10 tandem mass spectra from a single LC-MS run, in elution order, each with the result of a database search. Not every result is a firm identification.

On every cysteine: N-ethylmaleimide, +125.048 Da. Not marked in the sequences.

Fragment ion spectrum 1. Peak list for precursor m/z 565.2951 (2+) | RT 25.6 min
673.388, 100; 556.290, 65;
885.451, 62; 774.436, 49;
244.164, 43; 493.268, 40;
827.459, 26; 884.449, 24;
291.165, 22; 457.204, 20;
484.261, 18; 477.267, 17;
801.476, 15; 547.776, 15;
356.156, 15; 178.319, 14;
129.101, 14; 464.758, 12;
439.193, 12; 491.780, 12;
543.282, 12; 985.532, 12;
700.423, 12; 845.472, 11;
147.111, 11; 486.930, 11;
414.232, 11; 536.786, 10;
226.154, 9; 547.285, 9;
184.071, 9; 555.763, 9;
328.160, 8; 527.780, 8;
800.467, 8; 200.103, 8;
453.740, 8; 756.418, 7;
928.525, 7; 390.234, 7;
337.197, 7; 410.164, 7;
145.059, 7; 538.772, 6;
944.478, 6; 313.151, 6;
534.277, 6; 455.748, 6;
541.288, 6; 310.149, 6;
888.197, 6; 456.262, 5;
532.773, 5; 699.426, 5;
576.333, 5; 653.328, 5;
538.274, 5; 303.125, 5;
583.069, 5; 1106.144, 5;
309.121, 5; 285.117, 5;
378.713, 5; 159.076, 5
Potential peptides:
1. GSGT[Dehydrated]ATPVSVGSK: tentative
2. GSGTAT[Dehydrated]PVSVGSK: doubtful
Same sequence; the site is what is uncertain.
Observed mass: 1128.576 Da
Identified fragments under the best match:
673.388, 100 "y7"; 556.290, 65 "precursor-18^2";
885.451, 62 "?"; 774.436, 49 "y8";
244.164, 43 "?"; 493.268, 40 "y11^2";
827.459, 26 "y9-18"; 884.449, 24 "?";
291.165, 22 "y3"; 457.204, 20 "b6";
484.261, 18 "y11-18^2"; 477.267, 17 "y5";
801.476, 15 "?"; 547.776, 15 "?";
356.156, 15 "b5"; 178.319, 14 "?";
129.101, 14 "y1-18"; 464.758, 12 "y10^2";
439.193, 12 "b6-18"; 491.780, 12 "?";
543.282, 12 "?"; 985.532, 12 "y11";
700.423, 12 "?"; 845.472, 11 "y9";
147.111, 11 "y1"; 486.930, 11 "?";
414.232, 11 "y9-18^2"; 536.786, 10 "y12^2";
226.154, 9 "?"; 547.285, 9 "?";
184.071, 9 "b3-18"; 555.763, 9 "?";
328.160, 8 "a5"; 527.780, 8 "y12-18^2";
800.467, 8 "?"; 200.103, 8 "?";
453.740, 8 "?"; 756.418, 7 "y8-18";
928.525, 7 "?"; 390.234, 7 "y4";
337.197, 7 "y7^2"; 410.164, 7 "?";
145.059, 7 "b2"; 538.772, 6 "?";
944.478, 6 "?"; 313.151, 6 "int(GT[Dehydrated]AT)";
534.277, 6 "?"; 455.748, 6 "y10-18^2";
541.288, 6 "?"; 310.149, 6 "?";
888.197, 6 "?"; 456.262, 5 "?";
532.773, 5 "?"; 699.426, 5 "?";
576.333, 5 "y6"; 653.328, 5 "b8";
538.274, 5 "?"; 303.125, 5 "?";
583.069, 5 "?"; 1106.144, 5 "?";
309.121, 5 "?"; 285.117, 5 "b4";
378.713, 5 "y8-18^2"; 159.076, 5 "?"

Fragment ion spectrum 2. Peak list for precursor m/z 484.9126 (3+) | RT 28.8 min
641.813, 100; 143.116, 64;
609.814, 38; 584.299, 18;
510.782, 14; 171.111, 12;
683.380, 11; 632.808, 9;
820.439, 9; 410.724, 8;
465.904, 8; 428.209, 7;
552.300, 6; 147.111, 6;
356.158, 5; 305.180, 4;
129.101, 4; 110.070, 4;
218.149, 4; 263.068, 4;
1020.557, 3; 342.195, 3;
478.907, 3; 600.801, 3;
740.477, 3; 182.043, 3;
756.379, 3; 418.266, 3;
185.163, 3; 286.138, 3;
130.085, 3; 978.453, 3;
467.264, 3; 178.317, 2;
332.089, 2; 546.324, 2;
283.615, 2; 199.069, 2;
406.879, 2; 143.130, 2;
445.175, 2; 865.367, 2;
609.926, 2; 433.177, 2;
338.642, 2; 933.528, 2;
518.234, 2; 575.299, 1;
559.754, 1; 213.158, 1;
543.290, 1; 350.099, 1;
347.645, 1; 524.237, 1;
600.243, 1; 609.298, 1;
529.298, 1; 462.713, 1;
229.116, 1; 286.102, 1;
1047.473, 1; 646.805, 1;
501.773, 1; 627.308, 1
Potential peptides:
1. GLDM[Oxidation]SIHHQLSAK: confident
Chemical formula: C61H101N19O20S | Calculated monoisotopic mass: 1451.7191 Da | Precursor mass error: -2.1 ppm | Observed mass: 1451.716 Da | Residues whose order the peaks leave open: none
Identified fragments:
641.813, 100 "y11^2"; 143.116, 64 "a2";
609.814, 38 "y11-64^2"; 584.299, 18 "y10^2";
510.782, 14 "y9^2"; 171.111, 12 "b2";
683.380, 11 "y6"; 632.808, 9 "y11-18^2";
820.439, 9 "y7"; 410.724, 8 "y7^2";
465.904, 8 "y12^3"; 428.209, 7 "y11^3";
552.300, 6 "y10-64^2"; 147.111, 6 "y1";
356.158, 5 "?"; 305.180, 4 "y3";
129.101, 4 "y1-18"; 110.070, 4 "H immonium";
218.149, 4 "y2"; 263.068, 4 "int(DM[Oxidation])";
1020.557, 3 "y9"; 342.195, 3 "y6^2";
478.907, 3 "precursor-18^3"; 600.801, 3 "?";
740.477, 3 "?"; 182.043, 3 "?";
756.379, 3 "?"; 418.266, 3 "y4";
185.163, 3 "?"; 286.138, 3 "b3";
130.085, 3 "y1-17"; 978.453, 3 "?";
467.264, 3 "y8^2"; 178.317, 2 "?";
332.089, 2 "int(DM[Oxidation]S-18)"; 546.324, 2 "y5";
283.615, 2 "?"; 199.069, 2 "?";
406.879, 2 "?"; 143.130, 2 "?";
445.175, 2 "?"; 865.367, 2 "?";
609.926, 2 "?"; 433.177, 2 "b4";
338.642, 2 "?"; 933.528, 2 "y8";
518.234, 2 "b9^2"; 575.299, 1 "y10-18^2";
559.754, 1 "?"; 213.158, 1 "?";
543.290, 1 "?"; 350.099, 1 "int(DM[Oxidation]S)";
347.645, 1 "?"; 524.237, 1 "?";
600.243, 1 "?"; 609.298, 1 "b11-18^2";
529.298, 1 "y5-17"; 462.713, 1 "?";
229.116, 1 "int(LD)"; 286.102, 1 "?";
1047.473, 1 "?"; 646.805, 1 "?";
501.773, 1 "y9-18^2"; 627.308, 1 "?"

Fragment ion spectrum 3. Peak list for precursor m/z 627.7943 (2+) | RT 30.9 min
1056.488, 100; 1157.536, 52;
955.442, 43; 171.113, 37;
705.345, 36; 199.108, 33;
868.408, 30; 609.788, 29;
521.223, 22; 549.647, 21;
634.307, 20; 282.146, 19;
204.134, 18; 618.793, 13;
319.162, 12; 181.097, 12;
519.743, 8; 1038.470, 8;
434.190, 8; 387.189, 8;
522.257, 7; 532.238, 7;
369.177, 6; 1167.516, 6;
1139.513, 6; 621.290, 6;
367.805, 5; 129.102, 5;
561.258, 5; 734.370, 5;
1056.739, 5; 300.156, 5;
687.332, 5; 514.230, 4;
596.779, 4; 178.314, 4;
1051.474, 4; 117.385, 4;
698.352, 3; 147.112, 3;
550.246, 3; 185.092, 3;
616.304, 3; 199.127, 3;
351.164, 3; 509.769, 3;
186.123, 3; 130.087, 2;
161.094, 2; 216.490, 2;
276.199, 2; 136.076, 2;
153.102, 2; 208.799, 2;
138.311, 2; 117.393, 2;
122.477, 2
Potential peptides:
1. PTTSYALSDDGK: confident
Chemical formula: C53H83N13O22 | Calculated monoisotopic mass: 1253.5776 Da | Precursor mass error: -2.8 ppm | Observed mass: 1253.574 Da | Residues whose order the peaks leave open: none
Identified fragments:
1056.488, 100 "y10"; 1157.536, 52 "y11";
955.442, 43 "y9"; 171.113, 37 "a2";
705.345, 36 "y7"; 199.108, 33 "b2";
868.408, 30 "y8"; 609.788, 29 "?";
521.223, 22 "y5"; 549.647, 21 "?";
634.307, 20 "y6"; 282.146, 19 "b3-18";
204.134, 18 "y2"; 618.793, 13 "precursor-18^2";
319.162, 12 "y3"; 181.097, 12 "b2-18";
519.743, 8 "y10-18^2"; 1038.470, 8 "y10-18";
434.190, 8 "y4"; 387.189, 8 "b4";
522.257, 7 "a5"; 532.238, 7 "b5-18";
369.177, 6 "b4-18"; 1167.516, 6 "?";
1139.513, 6 "?"; 621.290, 6 "b6";
367.805, 5 "?"; 129.102, 5 "y1-18";
561.258, 5 "?"; 734.370, 5 "b7";
1056.739, 5 "?"; 300.156, 5 "b3";
687.332, 5 "y7-18"; 514.230, 4 "?";
596.779, 4 "?"; 178.314, 4 "?";
1051.474, 4 "?"; 117.385, 4 "?";
698.352, 3 "?"; 147.112, 3 "y1";
550.246, 3 "b5"; 185.092, 3 "?";
616.304, 3 "?"; 199.127, 3 "?";
351.164, 3 "?"; 509.769, 3 "?";
186.123, 3 "y2-18"; 130.087, 2 "y1-17";
161.094, 2 "?"; 216.490, 2 "?";
276.199, 2 "?"; 136.076, 2 "Y immonium";
153.102, 2 "?"; 208.799, 2 "?";
138.311, 2 "?"; 117.393, 2 "?";
122.477, 2 "?"

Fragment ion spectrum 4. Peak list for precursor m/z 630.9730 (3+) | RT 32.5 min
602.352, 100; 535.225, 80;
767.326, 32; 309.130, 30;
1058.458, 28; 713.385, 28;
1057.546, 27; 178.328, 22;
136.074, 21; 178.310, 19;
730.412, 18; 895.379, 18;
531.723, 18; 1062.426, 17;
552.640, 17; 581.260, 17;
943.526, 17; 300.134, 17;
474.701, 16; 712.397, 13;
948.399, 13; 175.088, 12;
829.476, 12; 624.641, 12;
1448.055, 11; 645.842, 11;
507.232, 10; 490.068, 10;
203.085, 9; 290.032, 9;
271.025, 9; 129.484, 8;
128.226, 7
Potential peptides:
1. HGNPEPW[Oxidation]NNVQPGTLSK: doubtful
Observed mass: 1889.897 Da
Identified fragments:
602.352, 100 "y6"; 535.225, 80 "b5";
767.326, 32 "?"; 309.130, 30 "b3";
1058.458, 28 "?"; 713.385, 28 "y7-17";
1057.546, 27 "y10"; 178.328, 22 "?";
136.074, 21 "?"; 178.310, 19 "?";
730.412, 18 "y7"; 895.379, 18 "?";
531.723, 18 "b9^2"; 1062.426, 17 "b9";
552.640, 17 "?"; 581.260, 17 "b10^2";
943.526, 17 "y9"; 300.134, 17 "int(PW[Oxidation])";
474.701, 16 "b8^2"; 712.397, 13 "y7-18";
948.399, 13 "b8"; 175.088, 12 "?";
829.476, 12 "y8"; 624.641, 12 "?";
1448.055, 11 "?"; 645.842, 11 "?";
507.232, 10 "a5"; 490.068, 10 "?";
203.085, 9 "?"; 290.032, 9 "?";
271.025, 9 "?"; 129.484, 8 "?";
128.226, 7 "?"

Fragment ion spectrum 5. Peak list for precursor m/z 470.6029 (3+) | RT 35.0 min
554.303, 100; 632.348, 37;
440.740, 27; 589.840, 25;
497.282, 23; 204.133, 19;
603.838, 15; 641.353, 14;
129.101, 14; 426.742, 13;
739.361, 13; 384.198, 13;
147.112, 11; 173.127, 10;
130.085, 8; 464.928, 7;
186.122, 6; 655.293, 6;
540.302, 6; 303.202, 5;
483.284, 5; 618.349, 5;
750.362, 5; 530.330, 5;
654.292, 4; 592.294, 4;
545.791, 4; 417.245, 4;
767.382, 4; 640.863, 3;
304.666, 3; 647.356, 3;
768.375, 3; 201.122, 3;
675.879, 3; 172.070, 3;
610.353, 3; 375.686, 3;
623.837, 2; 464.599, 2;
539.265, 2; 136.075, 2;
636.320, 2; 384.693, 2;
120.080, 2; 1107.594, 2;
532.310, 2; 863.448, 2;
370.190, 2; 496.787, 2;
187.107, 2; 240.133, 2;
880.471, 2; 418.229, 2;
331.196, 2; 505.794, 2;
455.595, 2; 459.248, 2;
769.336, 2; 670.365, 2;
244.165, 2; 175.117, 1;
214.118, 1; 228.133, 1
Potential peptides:
1. RRSD[Dehydrated]GVNIINVGK: tentative
2. RRS[Dehydrated]DGVNIINVGK: tentative
Same sequence; the site is what is uncertain.
Organism: Rhodotorula toruloides | Observed mass: 1408.787 Da
Identified fragments under the best match:
554.303, 100 "b10^2"; 632.348, 37 "b12^2";
440.740, 27 "b8^2"; 589.840, 25 "?";
497.282, 23 "b9^2"; 204.133, 19 "y2";
603.838, 15 "b11^2"; 641.353, 14 "?";
129.101, 14 "y1-18"; 426.742, 13 "?";
739.361, 13 "?"; 384.198, 13 "b7^2";
147.112, 11 "y1"; 173.127, 10 "?";
130.085, 8 "y1-17"; 464.928, 7 "precursor-17^3";
186.122, 6 "y2-18"; 655.293, 6 "?";
540.302, 6 "?"; 303.202, 5 "y3";
483.284, 5 "?"; 618.349, 5 "y12-18^2";
750.362, 5 "b7-17"; 530.330, 5 "y5";
654.292, 4 "?"; 592.294, 4 "?";
545.791, 4 "b10-17^2"; 417.245, 4 "y4";
767.382, 4 "b7"; 640.863, 3 "?";
304.666, 3 "?"; 647.356, 3 "?";
768.375, 3 "?"; 201.122, 3 "?";
675.879, 3 "?"; 172.070, 3 "?";
610.353, 3 "?"; 375.686, 3 "b7-17^2";
623.837, 2 "b12-17^2"; 464.599, 2 "precursor-18^3";
539.265, 2 "?"; 136.075, 2 "?";
636.320, 2 "b6-17"; 384.693, 2 "?";
120.080, 2 "?"; 1107.594, 2 "b10";
532.310, 2 "?"; 863.448, 2 "b8-17";
370.190, 2 "?"; 496.787, 2 "?";
187.107, 2 "y2-17"; 240.133, 2 "?";
880.471, 2 "b8"; 418.229, 2 "?";
331.196, 2 "?"; 505.794, 2 "?";
455.595, 2 "?"; 459.248, 2 "?";
769.336, 2 "?"; 670.365, 2 "?";
244.165, 2 "?"; 175.117, 1 "?";
214.118, 1 "int(VN)"; 228.133, 1 "int(NI)"

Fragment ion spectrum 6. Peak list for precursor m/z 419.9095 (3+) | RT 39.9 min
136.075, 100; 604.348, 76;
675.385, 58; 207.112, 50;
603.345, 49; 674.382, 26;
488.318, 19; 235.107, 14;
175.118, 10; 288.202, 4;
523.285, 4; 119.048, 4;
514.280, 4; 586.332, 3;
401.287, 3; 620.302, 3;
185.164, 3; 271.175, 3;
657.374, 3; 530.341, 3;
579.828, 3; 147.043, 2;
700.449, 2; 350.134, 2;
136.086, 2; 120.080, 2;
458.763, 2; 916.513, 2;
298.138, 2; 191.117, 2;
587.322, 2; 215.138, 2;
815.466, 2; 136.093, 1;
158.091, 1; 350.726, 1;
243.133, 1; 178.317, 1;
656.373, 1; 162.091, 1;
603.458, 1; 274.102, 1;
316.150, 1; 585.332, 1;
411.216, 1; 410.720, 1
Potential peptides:
1. VLETDGINLRK: fairly confident
Chemical formula: C54H96N16O18 | Calculated monoisotopic mass: 1256.7089 Da | Precursor mass error: -1.7 ppm | Observed mass: 1256.707 Da | Residues whose order the peaks leave open: G6-I7, N8-K11
Identified fragments:
136.075, 100 "?"; 604.348, 76 "?";
675.385, 58 "?"; 207.112, 50 "?";
603.345, 49 "?"; 674.382, 26 "?";
488.318, 19 "?"; 235.107, 14 "?";
175.118, 10 "?"; 288.202, 4 "?";
523.285, 4 "y9^2"; 119.048, 4 "?";
514.280, 4 "y9-18^2"; 586.332, 3 "?";
401.287, 3 "?"; 620.302, 3 "?";
185.164, 3 "a2"; 271.175, 3 "?";
657.374, 3 "?"; 530.341, 3 "y4";
579.828, 3 "y10^2"; 147.043, 2 "?";
700.449, 2 "y6"; 350.134, 2 "?";
136.086, 2 "?"; 120.080, 2 "?";
458.763, 2 "y8^2"; 916.513, 2 "y8";
298.138, 2 "?"; 191.117, 2 "?";
587.322, 2 "?"; 215.138, 2 "?";
815.466, 2 "y7"; 136.093, 1 "?";
158.091, 1 "?"; 350.726, 1 "y6^2";
243.133, 1 "?"; 178.317, 1 "?";
656.373, 1 "?"; 162.091, 1 "?";
603.458, 1 "?"; 274.102, 1 "?";
316.150, 1 "?"; 585.332, 1 "?";
411.216, 1 "?"; 410.720, 1 "?"

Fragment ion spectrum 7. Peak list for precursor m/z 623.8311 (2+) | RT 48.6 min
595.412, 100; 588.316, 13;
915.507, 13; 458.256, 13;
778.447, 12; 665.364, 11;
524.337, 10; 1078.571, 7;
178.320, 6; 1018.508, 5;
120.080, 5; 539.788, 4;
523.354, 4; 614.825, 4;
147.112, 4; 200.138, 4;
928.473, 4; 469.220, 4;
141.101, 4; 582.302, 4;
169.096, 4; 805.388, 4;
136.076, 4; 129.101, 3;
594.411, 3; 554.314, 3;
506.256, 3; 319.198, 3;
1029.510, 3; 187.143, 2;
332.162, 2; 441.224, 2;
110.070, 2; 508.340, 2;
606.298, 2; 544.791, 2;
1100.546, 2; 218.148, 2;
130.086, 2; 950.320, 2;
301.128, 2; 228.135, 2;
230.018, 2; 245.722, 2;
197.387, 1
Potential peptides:
1. APYHLAFQTAK: confident
Chemical formula: C59H87N15O15 | Calculated monoisotopic mass: 1245.6506 Da | Precursor mass error: -2.4 ppm | Observed mass: 1245.648 Da | Residues whose order the peaks leave open: A6-Q8
Identified fragments:
595.412, 100 "?"; 588.316, 13 "y10^2";
915.507, 13 "y8"; 458.256, 13 "y8^2";
778.447, 12 "y7"; 665.364, 11 "y6";
524.337, 10 "?"; 1078.571, 7 "y9";
178.320, 6 "?"; 1018.508, 5 "?";
120.080, 5 "F immonium"; 539.788, 4 "y9^2";
523.354, 4 "?"; 614.825, 4 "precursor-18^2";
147.112, 4 "y1"; 200.138, 4 "y2-18";
928.473, 4 "b8"; 469.220, 4 "b4";
141.101, 4 "a2"; 582.302, 4 "b5";
169.096, 4 "b2"; 805.388, 4 "?";
136.076, 4 "Y immonium"; 129.101, 3 "y1-18";
594.411, 3 "?"; 554.314, 3 "?";
506.256, 3 "b9-18^2"; 319.198, 3 "y3";
1029.510, 3 "b9"; 187.143, 2 "?";
332.162, 2 "b3"; 441.224, 2 "a4";
110.070, 2 "H immonium"; 508.340, 2 "?";
606.298, 2 "?"; 544.791, 2 "?";
1100.546, 2 "b10"; 218.148, 2 "y2";
130.086, 2 "y1-17"; 950.320, 2 "?";
301.128, 2 "int(YH)"; 228.135, 2 "?";
230.018, 2 "?"; 245.722, 2 "?";
197.387, 1 "?"

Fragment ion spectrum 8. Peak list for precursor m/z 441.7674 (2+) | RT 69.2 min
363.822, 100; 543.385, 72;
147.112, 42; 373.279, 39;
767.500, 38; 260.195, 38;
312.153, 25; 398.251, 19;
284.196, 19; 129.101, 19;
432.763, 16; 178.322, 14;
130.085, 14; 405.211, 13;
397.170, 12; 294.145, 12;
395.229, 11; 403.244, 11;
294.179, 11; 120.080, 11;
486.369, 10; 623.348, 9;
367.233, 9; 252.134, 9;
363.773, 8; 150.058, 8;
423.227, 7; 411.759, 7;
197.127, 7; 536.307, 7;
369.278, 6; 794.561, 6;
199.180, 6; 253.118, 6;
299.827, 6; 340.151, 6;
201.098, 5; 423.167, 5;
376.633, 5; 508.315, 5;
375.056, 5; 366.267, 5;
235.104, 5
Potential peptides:
1. D[Dehydrated]ELGILLK: tentative
2. DE[Dehydrated]LGILLK: doubtful
Same sequence; the site is what is uncertain.
Observed mass: 881.520 Da
Identified fragments under the best match:
363.822, 100 "?"; 543.385, 72 "y5";
147.112, 42 "y1"; 373.279, 39 "y3";
767.500, 38 "y7-18"; 260.195, 38 "y2";
312.153, 25 "a3"; 398.251, 19 "?";
284.196, 19 "int(LGI)"; 129.101, 19 "y1-18";
432.763, 16 "precursor-18^2"; 178.322, 14 "?";
130.085, 14 "y1-17"; 405.211, 13 "?";
397.170, 12 "b4"; 294.145, 12 "?";
395.229, 11 "?"; 403.244, 11 "?";
294.179, 11 "?"; 120.080, 11 "?";
486.369, 10 "y4"; 623.348, 9 "b6";
367.233, 9 "?"; 252.134, 9 "?";
363.773, 8 "?"; 150.058, 8 "?";
423.227, 7 "?"; 411.759, 7 "?";
197.127, 7 "?"; 536.307, 7 "?";
369.278, 6 "?"; 794.561, 6 "?";
199.180, 6 "?"; 253.118, 6 "?";
299.827, 6 "?"; 340.151, 6 "b3";
201.098, 5 "?"; 423.167, 5 "?";
376.633, 5 "?"; 508.315, 5 "?";
375.056, 5 "?"; 366.267, 5 "?";
235.104, 5 "?"

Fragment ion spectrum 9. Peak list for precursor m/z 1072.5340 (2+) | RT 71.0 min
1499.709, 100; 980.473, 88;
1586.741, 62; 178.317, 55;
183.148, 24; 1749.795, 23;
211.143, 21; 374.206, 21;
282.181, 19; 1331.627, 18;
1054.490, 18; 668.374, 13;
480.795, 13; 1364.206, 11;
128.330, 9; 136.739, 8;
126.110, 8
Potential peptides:
1. IAPIYSPASSGSYDNVFVTR: fairly confident
Chemical formula: C97H146N24O31 | Calculated monoisotopic mass: 2143.0586 Da | Precursor mass error: -2.4 ppm | Observed mass: 2143.053 Da | Residues whose order the peaks leave open: I1-A2, P7-A8, S9-R20
Identified fragments:
1499.709, 100 "y14"; 980.473, 88 "y18^2";
1586.741, 62 "y15"; 178.317, 55 "?";
183.148, 24 "int(PI-28)"; 1749.795, 23 "y16";
211.143, 21 "int(PI)"; 374.206, 21 "int(PIY)";
282.181, 19 "b3"; 1331.627, 18 "y12";
1054.490, 18 "?"; 668.374, 13 "?";
480.795, 13 "?"; 1364.206, 11 "?";
128.330, 9 "?"; 136.739, 8 "?";
126.110, 8 "?"

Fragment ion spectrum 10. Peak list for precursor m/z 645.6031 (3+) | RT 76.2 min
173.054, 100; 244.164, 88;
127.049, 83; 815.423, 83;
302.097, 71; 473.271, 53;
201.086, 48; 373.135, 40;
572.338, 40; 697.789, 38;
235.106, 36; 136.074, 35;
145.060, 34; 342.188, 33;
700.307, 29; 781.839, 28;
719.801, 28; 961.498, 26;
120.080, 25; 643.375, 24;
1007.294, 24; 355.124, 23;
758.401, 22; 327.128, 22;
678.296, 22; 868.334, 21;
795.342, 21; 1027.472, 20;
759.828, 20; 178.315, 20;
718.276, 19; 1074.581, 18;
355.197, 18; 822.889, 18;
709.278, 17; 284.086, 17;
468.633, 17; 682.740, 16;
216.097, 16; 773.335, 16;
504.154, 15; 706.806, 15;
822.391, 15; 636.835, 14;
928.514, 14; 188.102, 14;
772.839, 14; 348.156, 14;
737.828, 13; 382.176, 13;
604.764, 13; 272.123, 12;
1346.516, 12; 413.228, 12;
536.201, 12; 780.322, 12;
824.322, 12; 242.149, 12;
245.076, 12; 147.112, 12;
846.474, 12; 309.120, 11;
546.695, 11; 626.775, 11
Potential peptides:
1. GDEAYFAEALGDAVTQPK + an iron(III) ion in place of three protons (+52.911 Da) (site open): fairly confident
Observed mass: 1933.787 Da
Identified fragments:
173.054, 100 "b2"; 244.164, 88 "y2";
127.049, 83 "?"; 815.423, 83 "y8";
302.097, 71 "b3"; 473.271, 53 "y4";
201.086, 48 "int(EA)"; 373.135, 40 "b4";
572.338, 40 "y5"; 697.789, 38 "?";
235.106, 36 "int(AY)"; 136.074, 35 "Y immonium";
145.060, 34 "a2"; 342.188, 33 "?";
700.307, 29 "y13^2"; 781.839, 28 "y14^2";
719.801, 28 "?"; 961.498, 26 "?";
120.080, 25 "F immonium"; 643.375, 24 "y6";
1007.294, 24 "b9"; 355.124, 23 "b4-18";
758.401, 22 "y7"; 327.128, 22 "?";
678.296, 22 "?"; 868.334, 21 "?";
795.342, 21 "?"; 1027.472, 20 "?";
759.828, 20 "?"; 178.315, 20 "?";
718.276, 19 "?"; 1074.581, 18 "?";
355.197, 18 "y3-17"; 822.889, 18 "?";
709.278, 17 "?"; 284.086, 17 "b3-18";
468.633, 17 "?"; 682.740, 16 "?";
216.097, 16 "?"; 773.335, 16 "y14-18^2 iso1";
504.154, 15 "?"; 706.806, 15 "?";
822.391, 15 "?"; 636.835, 14 "?";
928.514, 14 "y9"; 188.102, 14 "?";
772.839, 14 "y14-18^2"; 348.156, 14 "?";
737.828, 13 "?"; 382.176, 13 "int(AYF)";
604.764, 13 "?"; 272.123, 12 "?";
1346.516, 12 "?"; 413.228, 12 "?";
536.201, 12 "b5"; 780.322, 12 "?";
824.322, 12 "?"; 242.149, 12 "int(ALG)";
245.076, 12 "int(DE)"; 147.112, 12 "y1";
846.474, 12 "?"; 309.120, 11 "?";
546.695, 11 "?"; 626.775, 11 "y12^2"

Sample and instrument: Species listed for the study: Yarrowia lipolytica and Rhodotorula toruloides. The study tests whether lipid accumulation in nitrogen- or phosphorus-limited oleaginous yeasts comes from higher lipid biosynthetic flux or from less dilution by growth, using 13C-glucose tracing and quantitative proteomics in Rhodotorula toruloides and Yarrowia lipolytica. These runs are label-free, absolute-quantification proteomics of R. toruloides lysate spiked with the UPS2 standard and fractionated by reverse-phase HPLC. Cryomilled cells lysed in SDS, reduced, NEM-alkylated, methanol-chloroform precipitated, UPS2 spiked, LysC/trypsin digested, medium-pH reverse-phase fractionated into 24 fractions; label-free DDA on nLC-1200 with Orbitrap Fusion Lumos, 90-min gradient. Sample conditions: strain: IFO0880; material: cells; method: label-free data-dependent acquisition, Orbitrap Fusion Lumos. Enzyme used for proteolysis: trypsin. Fragmentation used: HCD.